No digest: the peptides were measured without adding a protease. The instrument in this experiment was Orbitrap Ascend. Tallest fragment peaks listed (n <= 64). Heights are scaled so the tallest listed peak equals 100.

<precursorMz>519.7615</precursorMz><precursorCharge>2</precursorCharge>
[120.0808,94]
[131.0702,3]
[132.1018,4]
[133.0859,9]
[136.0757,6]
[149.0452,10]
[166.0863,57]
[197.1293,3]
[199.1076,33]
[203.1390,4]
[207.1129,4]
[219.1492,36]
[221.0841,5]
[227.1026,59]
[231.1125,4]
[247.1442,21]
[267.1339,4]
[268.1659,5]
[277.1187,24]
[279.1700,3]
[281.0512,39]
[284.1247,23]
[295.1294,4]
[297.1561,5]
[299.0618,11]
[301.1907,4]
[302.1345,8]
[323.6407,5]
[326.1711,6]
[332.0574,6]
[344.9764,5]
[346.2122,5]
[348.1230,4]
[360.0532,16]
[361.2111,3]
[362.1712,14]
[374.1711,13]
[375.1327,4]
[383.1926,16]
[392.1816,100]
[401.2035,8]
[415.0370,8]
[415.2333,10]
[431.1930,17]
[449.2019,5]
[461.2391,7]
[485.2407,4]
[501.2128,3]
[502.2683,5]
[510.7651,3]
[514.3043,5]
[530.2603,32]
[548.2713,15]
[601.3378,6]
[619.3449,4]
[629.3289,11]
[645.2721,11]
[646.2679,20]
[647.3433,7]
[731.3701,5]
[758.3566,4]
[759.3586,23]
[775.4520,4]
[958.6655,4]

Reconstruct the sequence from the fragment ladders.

A precursor at m/z 519.7615 with charge 2+ means a neutral mass of 1037.508 Da.

For the y series, read from the C-terminus and start from water plus a proton (19.018):
y1 166.0863: +147.0685 = F
y2 295.1294: +129.0431 = E
y3 392.1816: +97.0522 = P
Last y ion to whole peptide (MH+): 646.33 = an unresolved gap

Reading from the N-terminal end, the b series starts at a proton (1.007):
b2 247.1442: +246.1369 = a gap that may be F + V (this step gives no order)
b3 346.2122: +99.0680 = V
b4 461.2391: +115.0269 = D
b5 548.2713: +87.0322 = S
b6 647.3433: +99.0720 = V
Last b ion to whole peptide (MH+, less water): 373.16 = an unresolved gap

Together the steps give (246.1369 Da)VDSVPEF, with each open stretch written as its mass.

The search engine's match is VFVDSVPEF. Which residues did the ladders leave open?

VF accounts for the 246.1369 gap (calc. 246.137).
Peptide mass: 1037.507 Da (calculated).

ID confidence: firm, 99%
Interpreted peaks: 120.0808 (immonium F), 166.0863 (y_1), 197.1293 (internal-VP), 199.1076 (internal-PE-CO), 219.1492 (a_2), 227.1026 (internal-PE), 247.1442 (b_2), 277.1187 (y_2-H2O), 284.1247 (internal-VDS-H2O), 295.1294 (y_2), 302.1345 (internal-VDS), 326.1711 (internal-VPE), 346.2122 (b_3), 362.1712 (internal-FVD), 374.1711 (y_3-H2O), 392.1816 (y_3), 401.2035 (internal-VDSV), 449.2019 (internal-FVDS), 461.2391 (b_4), 530.2603 (b_5-H2O), 548.2713 (b_5), 619.3449 (a_6), 629.3289 (b_6-H2O), 647.3433 (b_6)